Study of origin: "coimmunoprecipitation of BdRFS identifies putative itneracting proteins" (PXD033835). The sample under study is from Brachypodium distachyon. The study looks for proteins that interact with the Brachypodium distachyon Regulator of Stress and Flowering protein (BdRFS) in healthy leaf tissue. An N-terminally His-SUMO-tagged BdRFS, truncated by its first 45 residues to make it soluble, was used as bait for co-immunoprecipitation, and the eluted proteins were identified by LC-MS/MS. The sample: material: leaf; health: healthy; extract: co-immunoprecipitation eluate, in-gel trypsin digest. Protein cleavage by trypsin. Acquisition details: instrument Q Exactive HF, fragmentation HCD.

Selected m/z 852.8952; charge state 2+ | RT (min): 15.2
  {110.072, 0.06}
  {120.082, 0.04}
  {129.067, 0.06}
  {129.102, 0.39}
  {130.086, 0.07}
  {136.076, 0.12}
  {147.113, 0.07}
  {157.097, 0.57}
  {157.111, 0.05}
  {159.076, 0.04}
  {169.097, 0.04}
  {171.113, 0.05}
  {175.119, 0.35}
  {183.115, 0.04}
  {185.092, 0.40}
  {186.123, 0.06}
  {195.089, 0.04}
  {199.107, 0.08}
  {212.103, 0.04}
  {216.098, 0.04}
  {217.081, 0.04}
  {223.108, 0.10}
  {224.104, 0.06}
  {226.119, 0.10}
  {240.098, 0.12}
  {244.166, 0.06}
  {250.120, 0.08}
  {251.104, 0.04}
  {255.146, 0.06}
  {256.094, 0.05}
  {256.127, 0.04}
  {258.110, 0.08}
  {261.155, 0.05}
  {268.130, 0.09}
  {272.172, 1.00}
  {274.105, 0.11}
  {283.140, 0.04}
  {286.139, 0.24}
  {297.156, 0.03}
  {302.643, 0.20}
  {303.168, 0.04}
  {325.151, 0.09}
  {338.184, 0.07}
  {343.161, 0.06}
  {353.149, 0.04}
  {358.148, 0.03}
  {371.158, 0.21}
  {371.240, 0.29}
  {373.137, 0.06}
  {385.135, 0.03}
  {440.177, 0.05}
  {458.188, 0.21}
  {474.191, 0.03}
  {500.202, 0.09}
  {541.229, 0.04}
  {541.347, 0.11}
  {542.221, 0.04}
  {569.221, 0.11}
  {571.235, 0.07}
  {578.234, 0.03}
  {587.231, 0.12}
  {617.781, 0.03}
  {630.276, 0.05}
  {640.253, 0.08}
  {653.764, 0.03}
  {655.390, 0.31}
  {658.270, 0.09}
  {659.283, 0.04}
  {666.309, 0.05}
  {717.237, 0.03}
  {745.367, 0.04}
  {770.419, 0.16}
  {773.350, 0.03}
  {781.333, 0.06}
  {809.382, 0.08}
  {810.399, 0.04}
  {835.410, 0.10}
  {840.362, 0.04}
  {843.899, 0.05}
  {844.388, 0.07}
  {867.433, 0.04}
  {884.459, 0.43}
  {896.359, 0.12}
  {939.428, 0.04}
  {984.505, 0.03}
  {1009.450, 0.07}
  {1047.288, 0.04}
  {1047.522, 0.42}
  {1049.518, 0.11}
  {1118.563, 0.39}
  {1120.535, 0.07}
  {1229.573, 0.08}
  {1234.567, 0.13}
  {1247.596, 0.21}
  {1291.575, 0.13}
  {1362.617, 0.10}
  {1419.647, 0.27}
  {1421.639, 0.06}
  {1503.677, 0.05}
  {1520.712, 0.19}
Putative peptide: SPTGDEAYNDNGLVPR
Confidence: 99%
Formula: C71H109N21O28; Monoisotopic mass: 1703.7751 Da; Error: +0.4 ppm; Matched intensity: 67%; Cleavages seen: 14 of 15; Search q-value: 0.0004; Protein: Delta-aminolevulinic acid dehydratase (LOC100843029, I1GKA8); Residues: 183-198; Organism: Brachypodium distachyon; Measured neutral mass: 1703.776 Da; Residues the ladder does not order: G12-L13
Assigned peaks: y2 (272.17); a2 (157.10); y8 (884.46); y9 (1047.52); b2 (185.09); y10 (1118.56); y1 (175.12); y6 (655.39); y3 (371.24); y13 (1419.65); b3 (286.14); b5 (458.19); y11 (1247.60); PTGD internal (371.16); y14 (1520.71); y7 (770.42); Imm-Y (136.08); b6 (587.23); b6-H2O (569.22); y5 (541.35); TGD internal (274.11); y12 (1362.62); PTGDE internal (500.20); b7 (658.27); b4-H2O (325.15); b3-H2O (268.13); PT internal (199.11); b7-H2O (640.25); y15++ (809.38); PTGDEA internal (571.24); p-NH3++ (844.39); y2-NH3 (255.15); b4 (343.16); GDEA internal (373.14); TGD-H2O internal (256.09); GL internal (171.11); p-H2O++ (843.90); b5-H2O (440.18); a7 (630.28); y14-NH3 (1503.68); PTG internal (256.13); y8-NH3 (867.43); TG internal (159.08)